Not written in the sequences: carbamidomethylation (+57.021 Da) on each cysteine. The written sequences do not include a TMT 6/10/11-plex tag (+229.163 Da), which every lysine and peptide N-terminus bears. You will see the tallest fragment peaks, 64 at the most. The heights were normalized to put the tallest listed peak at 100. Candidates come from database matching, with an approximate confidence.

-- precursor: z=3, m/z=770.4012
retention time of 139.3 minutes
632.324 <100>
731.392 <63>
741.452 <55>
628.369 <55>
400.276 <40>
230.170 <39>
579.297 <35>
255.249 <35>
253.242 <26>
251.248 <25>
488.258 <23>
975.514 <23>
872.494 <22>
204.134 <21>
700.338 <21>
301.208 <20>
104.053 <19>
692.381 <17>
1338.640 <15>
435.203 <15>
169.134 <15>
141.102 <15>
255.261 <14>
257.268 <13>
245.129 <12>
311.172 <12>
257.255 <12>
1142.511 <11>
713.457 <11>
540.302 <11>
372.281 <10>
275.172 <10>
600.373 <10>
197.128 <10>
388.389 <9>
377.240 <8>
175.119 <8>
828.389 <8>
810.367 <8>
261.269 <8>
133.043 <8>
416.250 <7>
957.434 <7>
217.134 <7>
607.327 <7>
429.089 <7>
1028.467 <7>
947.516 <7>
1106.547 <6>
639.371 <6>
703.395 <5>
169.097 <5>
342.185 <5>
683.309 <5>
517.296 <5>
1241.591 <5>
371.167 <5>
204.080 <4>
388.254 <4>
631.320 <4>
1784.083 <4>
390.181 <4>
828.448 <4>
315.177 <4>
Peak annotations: 175.12 y1+ +R, 488.26 y4+ +NAQ, 700.34 y6+ +PD, 828.39 y7+ +Q, 957.43 y8+ +E, 1028.47 y9+ +A, 1142.51 y10+ +N, 1241.59 y11+ +V, 1338.64 y12+ +P, 301.21 b1+ +A, 400.28 b2+ +V, 628.37 b4+ +PM, 741.45 b5+ +L, 872.49 b6+ +M, 683.31 y6-NH3+, 372.28 a2+, 600.37 a4+, 713.46 a5+, 311.17 int(PVN), 342.19 int(PML), 104.05 imm M, 230.17 cleaved tag
Suggested sequence: AVPMLMVPVNAEQPDNAQR
Confidence: 99%
Close rivals: none
Formula: C96[13C]4H166N27[15N]O30S2
Precursor mass error: -2.3 ppm
Explained intensity: 40%
Bonds covered: 14 of 18
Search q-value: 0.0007
Cleavage: one end was not made by the enzyme

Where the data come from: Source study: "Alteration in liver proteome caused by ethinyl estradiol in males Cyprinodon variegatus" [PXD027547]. Origin (species): Cyprinodon variegatus. Sample details: run type: fraction series; material: liver; sex: male; TMT mix: 5 ethinyl estradiol 100 ng/L pools and 5 solvent control (DMSO) pools; time: 7 days exposure. Enzyme used for proteolysis: trypsin. Instrument used: LTQ Orbitrap Elite.